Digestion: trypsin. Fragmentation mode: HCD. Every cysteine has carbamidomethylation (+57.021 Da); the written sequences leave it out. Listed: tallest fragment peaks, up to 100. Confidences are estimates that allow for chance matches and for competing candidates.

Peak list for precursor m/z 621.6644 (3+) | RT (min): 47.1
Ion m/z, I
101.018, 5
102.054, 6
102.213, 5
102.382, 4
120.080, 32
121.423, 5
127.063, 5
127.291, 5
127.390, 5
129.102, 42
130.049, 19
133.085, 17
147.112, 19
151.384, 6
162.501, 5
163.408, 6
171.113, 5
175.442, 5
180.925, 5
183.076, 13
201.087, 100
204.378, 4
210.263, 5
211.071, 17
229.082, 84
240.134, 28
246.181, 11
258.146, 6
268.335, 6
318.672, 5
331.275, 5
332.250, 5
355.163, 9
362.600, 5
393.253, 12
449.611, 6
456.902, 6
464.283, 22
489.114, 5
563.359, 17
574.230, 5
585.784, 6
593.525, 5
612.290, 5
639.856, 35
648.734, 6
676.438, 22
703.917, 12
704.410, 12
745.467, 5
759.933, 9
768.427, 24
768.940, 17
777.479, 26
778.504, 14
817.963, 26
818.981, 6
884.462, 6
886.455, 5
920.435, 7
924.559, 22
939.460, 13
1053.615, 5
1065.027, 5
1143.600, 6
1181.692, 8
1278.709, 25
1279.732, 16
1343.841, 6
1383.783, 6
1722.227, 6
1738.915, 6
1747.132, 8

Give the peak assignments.
y1 +K (147.112), y2 +V (246.181), y3 +F (393.253), y4 +A (464.283), y5 +V (563.359), y6 +I (676.438), y7 +T (777.479), y8 +F (924.559), y9 +E (1053.615), y11 +PQ (1278.709), y11++ (639.856), y12++ +K (703.917), y13++ +E (768.427), y14++ +V (817.963), b2 +[+42.0106]-DA (229.082), b8 (939.460), y1-H2O (129.102), b2-H2O (211.071), a1 (130.049), a2 (201.087), internal AV (171.113), internal EK-H2O (240.134), internal EK (258.146), internal PQE (355.163), immonium E (102.054), immonium F (120.080)

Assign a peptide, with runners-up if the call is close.
1) [+42.0106]-DAVEKPQEFTIVAFVK | highly likely

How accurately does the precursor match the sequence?
Since the calculated m/z is 621.6681, the error works out to -6.0 ppm.

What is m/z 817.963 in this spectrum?
m/z 817.963 = y14++; the last 14 residues (VEKPQEFTIVAFVK), charge 2+.